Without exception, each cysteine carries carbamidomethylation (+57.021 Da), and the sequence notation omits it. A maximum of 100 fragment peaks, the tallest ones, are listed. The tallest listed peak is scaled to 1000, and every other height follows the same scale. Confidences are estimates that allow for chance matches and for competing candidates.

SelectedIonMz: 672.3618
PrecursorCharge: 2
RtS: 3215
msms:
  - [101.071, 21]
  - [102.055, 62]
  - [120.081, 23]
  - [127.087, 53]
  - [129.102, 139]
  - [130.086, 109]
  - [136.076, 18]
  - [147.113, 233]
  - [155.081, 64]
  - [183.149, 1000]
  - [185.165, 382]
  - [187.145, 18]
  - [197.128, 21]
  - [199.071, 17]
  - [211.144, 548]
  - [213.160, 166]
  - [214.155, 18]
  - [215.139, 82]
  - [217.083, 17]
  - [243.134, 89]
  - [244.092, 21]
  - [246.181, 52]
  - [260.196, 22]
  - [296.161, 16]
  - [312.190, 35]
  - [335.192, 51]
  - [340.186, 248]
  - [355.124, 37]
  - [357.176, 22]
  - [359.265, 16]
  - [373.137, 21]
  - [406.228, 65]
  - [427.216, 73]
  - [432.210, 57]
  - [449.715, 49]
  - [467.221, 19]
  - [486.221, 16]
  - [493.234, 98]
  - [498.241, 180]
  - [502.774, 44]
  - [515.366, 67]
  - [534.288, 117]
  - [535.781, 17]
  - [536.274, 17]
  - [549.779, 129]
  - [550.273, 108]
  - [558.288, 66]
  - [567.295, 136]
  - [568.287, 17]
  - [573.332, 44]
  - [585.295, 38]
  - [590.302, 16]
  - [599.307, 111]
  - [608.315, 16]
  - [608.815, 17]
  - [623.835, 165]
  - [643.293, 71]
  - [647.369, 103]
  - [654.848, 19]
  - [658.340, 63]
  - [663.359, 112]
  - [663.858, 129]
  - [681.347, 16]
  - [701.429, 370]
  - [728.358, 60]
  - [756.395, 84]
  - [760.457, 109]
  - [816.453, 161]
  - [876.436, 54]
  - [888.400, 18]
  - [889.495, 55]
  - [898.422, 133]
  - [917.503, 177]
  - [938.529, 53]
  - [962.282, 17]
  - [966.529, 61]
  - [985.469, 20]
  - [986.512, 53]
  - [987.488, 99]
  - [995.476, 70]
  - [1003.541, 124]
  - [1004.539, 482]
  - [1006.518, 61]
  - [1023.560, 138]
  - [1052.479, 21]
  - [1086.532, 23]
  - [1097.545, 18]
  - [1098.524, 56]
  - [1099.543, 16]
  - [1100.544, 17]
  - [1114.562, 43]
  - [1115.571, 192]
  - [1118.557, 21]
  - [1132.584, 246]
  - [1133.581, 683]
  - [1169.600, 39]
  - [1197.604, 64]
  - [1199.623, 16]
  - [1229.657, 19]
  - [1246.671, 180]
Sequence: PLESTDGERLVK 99%
Elemental formula: C57H98N16O21 | Calculated mass: 1342.7092 Da
Peak assignments: 183.149: a(2); 1133.581: y(10); 211.144: b(2); 1004.539: y(9); 185.165: int(LV-CO); 701.429: y(6); 340.186: b(3); 147.113: y(1); 1115.571: y(10)-H2O; 1246.671: y(11); 917.503: y(8); 213.160: int(LV); 623.835: y(11)^2+; 816.453: y(7); 129.102: y(1)-H2O; 567.295: y(10)^2+; 663.858: prec-NH3^2+; 549.779: b(10)^2+; 663.359: prec-H2O^2+; 599.307: b(11)^2+; 130.086: y(1)-NH3; 493.234: b(9)^2+; 243.134: int(LE); 215.139: int(LE-CO); 427.216: b(4); 643.293: b(6); 515.366: y(4); 558.288: y(10)-H2O^2+; 1197.604: b(11); 102.055: Imm-E; 246.181: y(2); 502.774: y(9)^2+; 312.190: a(3); 985.469: b(9); 217.083: int(ES); 199.071: int(ES-H2O); 590.302: b(11)-H2O^2+; 359.265: y(3)

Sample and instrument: Derived from Homo sapiens. Conditions of this sample: method: Q Exactive, LC-MS/MS. Ions fragmented via HCD.